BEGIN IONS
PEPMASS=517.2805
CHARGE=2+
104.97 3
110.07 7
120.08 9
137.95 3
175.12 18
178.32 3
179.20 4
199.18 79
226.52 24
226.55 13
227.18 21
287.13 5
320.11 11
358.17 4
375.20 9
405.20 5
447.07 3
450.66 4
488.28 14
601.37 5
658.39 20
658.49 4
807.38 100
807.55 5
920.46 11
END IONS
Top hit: LLC(mmts)GLLAER
Probability: 99%
Modified residues: methylthio (MMTS) blocking on C3
Calculated mass: 1032.5460 Da
Mass error: +0.4 ppm
Explained intensity: 77%
Cleavages seen: 7 of 8
From protein: Macrophage migration inhibitory factor (MIF, P14174)
Organism: Homo sapiens
Precursor neutral mass: 1032.546 Da
Annotation: {"y1+": 175.12, "y3+": 375.20, "y4+": 488.28, "y5+": 601.37, "y6+": 658.39, "y7+": 807.38, "y8+": 920.46, "b2+": 227.18, "y2-NH3+": 287.13, "y3-NH3+": 358.17, "a2+": 199.18, "int(LC(mmts)G)": 320.11}

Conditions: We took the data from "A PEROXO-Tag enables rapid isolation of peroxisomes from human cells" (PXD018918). The sample originates from Homo sapiens. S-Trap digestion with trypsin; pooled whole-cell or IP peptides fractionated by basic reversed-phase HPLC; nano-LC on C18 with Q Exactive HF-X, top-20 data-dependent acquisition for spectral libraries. For digestion, trypsin was used. The mass spectrometer was Q Exactive HF-X.